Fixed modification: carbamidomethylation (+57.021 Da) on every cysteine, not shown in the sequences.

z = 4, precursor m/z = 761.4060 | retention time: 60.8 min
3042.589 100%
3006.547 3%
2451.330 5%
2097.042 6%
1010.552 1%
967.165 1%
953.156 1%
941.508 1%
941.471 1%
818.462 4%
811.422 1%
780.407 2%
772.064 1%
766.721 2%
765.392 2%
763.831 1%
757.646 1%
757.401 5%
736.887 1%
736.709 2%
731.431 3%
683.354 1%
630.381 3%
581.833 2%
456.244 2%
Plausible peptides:
1. VGEGIHLTLNENSVRFDTNKSTLTPTAK	0.60
Neutral mass: 3041.595 Da
Assigned peaks:
3042.589 100% <parent>
3006.547 3% <?>
2451.330 5% <?>
2097.042 6% <b_19>
1010.552 1% <?>
967.165 1% <?>
953.156 1% <?>
941.508 1% <?>
941.471 1% <b_17 2+>
818.462 4% <y_8>
811.422 1% <?>
780.407 2% <?>
772.064 1% <?>
766.721 2% <?>
765.392 2% <?>
763.831 1% <?>
757.646 1% <?>
757.401 5% <?>
736.887 1% <?>
736.709 2% <?>
731.431 3% <y_7>
683.354 1% <?>
630.381 3% <y_6>
581.833 2% <?>
456.244 2% <b_5>

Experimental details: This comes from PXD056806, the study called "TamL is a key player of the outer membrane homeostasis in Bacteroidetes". Taxonomy: Flavobacterium johnsoniae. Digestion: trypsin. The spectra were recorded on timsTOF Pro.